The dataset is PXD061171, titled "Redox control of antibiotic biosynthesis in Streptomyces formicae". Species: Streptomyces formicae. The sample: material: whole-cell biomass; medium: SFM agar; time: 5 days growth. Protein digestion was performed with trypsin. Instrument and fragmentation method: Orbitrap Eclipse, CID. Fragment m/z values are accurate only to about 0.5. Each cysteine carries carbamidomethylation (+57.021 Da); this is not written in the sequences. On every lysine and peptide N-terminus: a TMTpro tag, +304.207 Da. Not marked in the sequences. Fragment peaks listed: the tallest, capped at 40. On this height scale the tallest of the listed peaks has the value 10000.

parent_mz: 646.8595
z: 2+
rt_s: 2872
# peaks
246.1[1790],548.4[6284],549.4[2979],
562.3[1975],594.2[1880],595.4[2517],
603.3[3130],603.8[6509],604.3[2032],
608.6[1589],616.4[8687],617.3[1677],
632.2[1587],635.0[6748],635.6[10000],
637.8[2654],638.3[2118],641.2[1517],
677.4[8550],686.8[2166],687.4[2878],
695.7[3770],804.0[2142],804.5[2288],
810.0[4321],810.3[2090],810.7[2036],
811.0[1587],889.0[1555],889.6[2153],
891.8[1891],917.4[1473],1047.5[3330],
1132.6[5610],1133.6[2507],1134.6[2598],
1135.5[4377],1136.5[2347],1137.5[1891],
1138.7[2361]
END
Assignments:
246.1 → y_2 +AR
616.4 → y_5 +LQE
917.4 → y_8 +SVD
562.3 → b_3 +ASV
677.4 → b_4 +D
1047.5 → b_7 +LQE
637.8 → prec-H2O++
617.3 → y_5 isotope
First choice: ASVDLQEAR, 0.95
Chemical formula: C48[13C]7H94N14[15N]2O19
Theoretical neutral mass: 1291.7057 Da
Explained intensity: 23%
Bonds covered: 4 of 8
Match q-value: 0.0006
Protein match: Malonyl CoA-acyl carrier protein transacylase (KY5_7337, A0A291QLM9)
Protein's organism: Streptomyces formicae
Measured neutral mass: 1291.704 Da
Order not fixed by the main ion series: S2-V3, L5-E7, A8-R9